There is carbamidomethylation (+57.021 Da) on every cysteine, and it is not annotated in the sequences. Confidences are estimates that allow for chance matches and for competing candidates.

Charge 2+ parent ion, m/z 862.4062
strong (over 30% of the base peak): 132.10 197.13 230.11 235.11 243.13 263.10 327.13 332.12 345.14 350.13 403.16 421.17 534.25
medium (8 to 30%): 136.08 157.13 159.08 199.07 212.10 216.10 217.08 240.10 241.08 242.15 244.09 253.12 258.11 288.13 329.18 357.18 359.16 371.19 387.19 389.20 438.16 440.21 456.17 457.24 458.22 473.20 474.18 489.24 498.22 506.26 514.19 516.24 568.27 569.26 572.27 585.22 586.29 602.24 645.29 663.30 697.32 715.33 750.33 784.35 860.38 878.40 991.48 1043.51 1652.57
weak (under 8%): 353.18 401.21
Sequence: DFSALESQLQDTQEL (99%)
Mods: none
Chemical formula: C73H114N18O30
Error: +1.8 ppm
Cleavages seen: 10 of 14
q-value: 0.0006
Protein's organism: Mus musculus
Neutral mass: 1722.798 Da
Specificity: one end was not made by the enzyme
Peaks accounted for: {"132.10": "y1", "159.08": "internal SA", "199.07": "internal ES-H2O", "212.10": "internal TQ-H2O", "216.10": "internal SQ", "217.08": "internal ES", "230.11": "internal TQ", "235.11": "a2", "240.10": "internal QE-H2O", "242.15": "internal QL", "243.13": "y2-H2O", "244.09": "internal QD", "258.11": "internal QE", "263.10": "b2", "327.13": "internal ESQ-H2O", "329.18": "internal SQL", "332.12": "b3-H2O", "345.14": "internal ESQ", "350.13": "b3", "357.18": "internal LQD", "359.16": "internal TQE", "371.19": "y3-H2O", "389.20": "y3", "403.16": "b4-H2O", "421.17": "b4", "457.24": "internal SQLQ", "458.22": "internal LESQ", "474.18": "internal DTQE", "506.26": "a5", "516.24": "b5-H2O", "534.25": "b5", "645.29": "b6-H2O", "663.30": "b6", "715.33": "y6-H2O", "750.33": "b7", "860.38": "b8-H2O", "878.40": "b8", "991.48": "b9", "1043.51": "y9-H2O"}

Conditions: The biological material was derived from Mus musculus. The proteins had been digested by trypsin. Fragmentation was carried out by HCD, with Q Exactive as the instrument.